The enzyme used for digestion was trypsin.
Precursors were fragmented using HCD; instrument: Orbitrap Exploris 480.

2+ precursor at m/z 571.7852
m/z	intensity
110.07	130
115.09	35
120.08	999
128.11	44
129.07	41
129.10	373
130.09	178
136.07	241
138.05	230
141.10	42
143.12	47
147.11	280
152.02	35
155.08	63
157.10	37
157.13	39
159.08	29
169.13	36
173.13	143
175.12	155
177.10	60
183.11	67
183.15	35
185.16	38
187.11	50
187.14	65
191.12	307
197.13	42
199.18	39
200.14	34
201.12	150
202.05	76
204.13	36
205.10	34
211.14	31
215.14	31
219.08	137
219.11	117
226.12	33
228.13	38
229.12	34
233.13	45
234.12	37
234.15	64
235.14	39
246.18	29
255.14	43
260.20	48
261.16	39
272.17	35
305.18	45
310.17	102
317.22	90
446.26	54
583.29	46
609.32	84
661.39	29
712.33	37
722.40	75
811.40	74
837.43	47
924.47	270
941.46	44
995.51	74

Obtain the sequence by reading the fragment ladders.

The neutral mass is 1141.556 Da for the 2+ precursor at m/z 571.7852.

y series, reading in from the C-terminus, initial value water plus a proton (19.018):
y1 147.11: +128.09 = K
y2 260.20: +113.09 = L/I
y3 317.22: +57.02 = G
y4 446.26: +129.04 = E
y5 609.32: +163.06 = Y
y6 722.40: +113.08 = L/I
y7 837.43: +115.03 = D
y8 924.47: +87.04 = S
y9 995.51: +71.04 = A
From the end of the y ladder to the whole peptide (MH+): 147.05 = F

Match: FASDLYEGLK, calculated mass 1141.566 Da. Telling L from I takes more than these masses.

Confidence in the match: 0.99
Fragment assignments: 147.11: y1; 260.20: y2; 317.22: y3; 446.26: y4; 609.32: y5; 722.40: y6; 837.43: y7; 924.47: y8; 995.51: y9; 219.11: b2; 129.10: y1-H2O; 130.09: y1-NH3; 191.12: a2; 159.08: int(AS); 201.12: int(DL-CO); 229.12: int(DL); 120.08: F immonium; 136.07: Y immonium